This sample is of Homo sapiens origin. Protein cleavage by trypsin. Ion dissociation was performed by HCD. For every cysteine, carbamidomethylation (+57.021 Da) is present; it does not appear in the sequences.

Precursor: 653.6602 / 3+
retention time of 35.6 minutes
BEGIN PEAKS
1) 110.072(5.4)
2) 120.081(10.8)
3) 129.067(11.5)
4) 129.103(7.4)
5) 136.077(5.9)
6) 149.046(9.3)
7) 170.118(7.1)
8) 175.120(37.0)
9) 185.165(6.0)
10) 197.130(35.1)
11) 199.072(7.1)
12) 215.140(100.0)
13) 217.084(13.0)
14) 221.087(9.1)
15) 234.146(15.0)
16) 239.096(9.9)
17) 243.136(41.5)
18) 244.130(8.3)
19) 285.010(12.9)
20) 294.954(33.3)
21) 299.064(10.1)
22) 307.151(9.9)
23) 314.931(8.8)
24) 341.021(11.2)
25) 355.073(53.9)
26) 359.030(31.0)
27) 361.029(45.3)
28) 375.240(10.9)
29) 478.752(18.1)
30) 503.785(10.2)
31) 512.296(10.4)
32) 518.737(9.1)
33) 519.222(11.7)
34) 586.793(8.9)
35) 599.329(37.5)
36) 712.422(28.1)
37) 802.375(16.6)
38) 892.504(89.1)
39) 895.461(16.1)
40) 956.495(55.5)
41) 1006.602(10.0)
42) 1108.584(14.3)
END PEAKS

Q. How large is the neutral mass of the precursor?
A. 1957.959 Da. Working: subtract the proton mass 1.00728 from the m/z, then multiply by 3.

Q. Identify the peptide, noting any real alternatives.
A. EIIGGTSESEPM[Oxidation]LSHTVR
Posterior probability: 99%

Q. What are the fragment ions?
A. a2 at 215.140 | y8-CH4SO at 892.504 | y8 at 956.495 | b2 at 243.136 | y5 at 599.329 | y1 at 175.120 | y6 at 712.422 | y8++ at 478.752 | y15++ at 802.375 | y10-CH4SO at 1108.584 | internal-SE at 217.084 | y3 at 375.240 | y4 at 512.296 | y10++ at 586.793 | internal-SE-H2O at 199.072 | imm(H) at 110.072